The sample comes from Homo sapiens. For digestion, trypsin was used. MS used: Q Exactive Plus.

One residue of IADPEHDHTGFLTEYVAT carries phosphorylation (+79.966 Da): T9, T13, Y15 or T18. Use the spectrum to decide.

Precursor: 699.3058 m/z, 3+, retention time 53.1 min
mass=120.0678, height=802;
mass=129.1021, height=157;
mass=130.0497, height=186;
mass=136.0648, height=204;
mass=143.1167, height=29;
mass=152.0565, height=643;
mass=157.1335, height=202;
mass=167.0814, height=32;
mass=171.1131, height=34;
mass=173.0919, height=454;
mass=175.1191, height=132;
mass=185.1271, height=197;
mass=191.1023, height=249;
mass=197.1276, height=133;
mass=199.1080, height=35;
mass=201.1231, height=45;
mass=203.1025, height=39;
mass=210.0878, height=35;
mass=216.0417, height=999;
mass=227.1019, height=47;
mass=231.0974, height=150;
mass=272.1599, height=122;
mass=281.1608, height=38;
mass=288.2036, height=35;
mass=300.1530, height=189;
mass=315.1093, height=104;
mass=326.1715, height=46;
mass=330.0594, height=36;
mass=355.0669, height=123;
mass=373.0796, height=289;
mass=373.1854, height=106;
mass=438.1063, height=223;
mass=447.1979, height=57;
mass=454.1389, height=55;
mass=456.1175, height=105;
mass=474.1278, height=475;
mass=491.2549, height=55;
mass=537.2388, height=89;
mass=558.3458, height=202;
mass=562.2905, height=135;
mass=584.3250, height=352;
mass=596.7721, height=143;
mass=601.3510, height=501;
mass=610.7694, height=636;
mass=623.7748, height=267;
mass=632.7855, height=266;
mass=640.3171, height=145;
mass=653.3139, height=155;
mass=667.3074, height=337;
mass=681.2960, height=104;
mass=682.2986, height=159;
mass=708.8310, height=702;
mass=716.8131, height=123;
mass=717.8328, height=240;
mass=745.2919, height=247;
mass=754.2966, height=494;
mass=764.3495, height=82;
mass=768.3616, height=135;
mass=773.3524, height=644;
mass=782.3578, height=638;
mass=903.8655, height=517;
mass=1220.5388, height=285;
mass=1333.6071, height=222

The site that agrees with b13^2+ at 717.8328 and b14^2+ at 782.3578 is Y15 and not T13. There is a fit between y1 at 120.0678, y2 at 191.1023 and b15^2+ at 903.8655 and Y15, and none between y1 at 120.0678, y2 at 191.1023 and b15^2+ at 903.8655 and T18. The ions b11^2+ at 610.7694, b12^2+ at 667.3074 and b14^2+ at 782.3578 fit Y15 and not T9. IADPEHDHTGFLTEY[+79.9663]VAT, with Y15 as the site.

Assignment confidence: good, 85%
Alternative assignments: IADPEHDHTGFLT[+79.9663]EYVAT (speculative, 15%)
Identified fragments for the leading candidate: 216.0417: immonium Y(ph), 120.0678: y1, 708.8310: b13-H2O^2+, 773.3524: b14-H2O^2+, 782.3578: b14^2+, 610.7694: b11^2+, 903.8655: b15^2+, 474.1278: internal TEY[+79.9663], 173.0919: y2-H2O, 667.3074: b12^2+, 373.0796: internal EY[+79.9663], 1220.5388: b11, 191.1023: y2, 745.2919: y6-H2O, 717.8328: b13^2+, 1333.6071: b12, 157.1335: a2, 185.1271: b2, 300.1530: b3, 231.0974: internal TE, 355.0669: internal EY[+79.9663]-H2O, 272.1599: a3, 456.1175: internal TEY[+79.9663]-H2O, 537.2388: b10^2+, 227.1019: internal PE, 203.1025: internal TE-CO, 199.1080: internal PE-CO, 171.1131: internal VA, 143.1167: internal VA-CO